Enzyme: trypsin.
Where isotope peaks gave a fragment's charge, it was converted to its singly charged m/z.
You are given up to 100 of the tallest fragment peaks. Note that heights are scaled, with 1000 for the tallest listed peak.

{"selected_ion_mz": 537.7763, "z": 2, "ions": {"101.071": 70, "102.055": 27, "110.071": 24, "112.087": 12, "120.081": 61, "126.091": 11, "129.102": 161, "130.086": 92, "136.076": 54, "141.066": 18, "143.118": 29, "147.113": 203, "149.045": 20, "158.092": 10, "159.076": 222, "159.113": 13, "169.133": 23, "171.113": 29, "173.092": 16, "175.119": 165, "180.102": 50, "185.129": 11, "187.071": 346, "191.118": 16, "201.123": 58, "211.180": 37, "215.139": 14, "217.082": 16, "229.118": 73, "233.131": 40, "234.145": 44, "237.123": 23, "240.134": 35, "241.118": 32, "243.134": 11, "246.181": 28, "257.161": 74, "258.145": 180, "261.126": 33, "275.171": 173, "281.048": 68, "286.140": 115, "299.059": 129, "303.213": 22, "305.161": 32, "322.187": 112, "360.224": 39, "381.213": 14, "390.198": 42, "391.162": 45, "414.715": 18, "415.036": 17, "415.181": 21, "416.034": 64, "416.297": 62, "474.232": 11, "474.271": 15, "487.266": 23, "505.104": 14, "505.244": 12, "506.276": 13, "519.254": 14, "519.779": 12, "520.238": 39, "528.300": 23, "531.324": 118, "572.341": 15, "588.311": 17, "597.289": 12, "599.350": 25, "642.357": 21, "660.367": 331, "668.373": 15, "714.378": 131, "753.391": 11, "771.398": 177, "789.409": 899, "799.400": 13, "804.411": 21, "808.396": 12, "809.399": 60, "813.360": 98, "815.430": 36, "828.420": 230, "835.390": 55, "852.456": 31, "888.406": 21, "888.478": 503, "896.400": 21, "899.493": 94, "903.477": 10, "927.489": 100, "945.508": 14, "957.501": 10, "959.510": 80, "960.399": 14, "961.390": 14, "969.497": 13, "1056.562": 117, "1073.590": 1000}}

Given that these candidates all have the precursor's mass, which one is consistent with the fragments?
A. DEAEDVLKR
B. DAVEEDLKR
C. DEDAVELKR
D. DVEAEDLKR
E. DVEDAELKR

Choice B (DAVEEDLKR). Matched fragment ions of the b and y series: 4 for A, 11 for B, 4 for C, 7 for D and 4 for E.

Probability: 99%
Peak labels: 102.06: imm. E, 112.09: imm. R-NH3, 143.12: AV-CO internal, 158.09: y1-NH3, 159.08: a2, 171.11: AV internal, 175.12: y1, 187.07: b2, 201.12: VE-CO internal, 229.12: VE internal, 257.16: y4-H2O++, 258.15: a3, 286.14: b3, 303.21: y2, 415.18: b4, 416.30: y3, 531.32: y4, 642.36: y5-H2O, 660.37: y5, 771.40: y6-H2O, 789.41: y6, 888.48: y7, 959.51: y8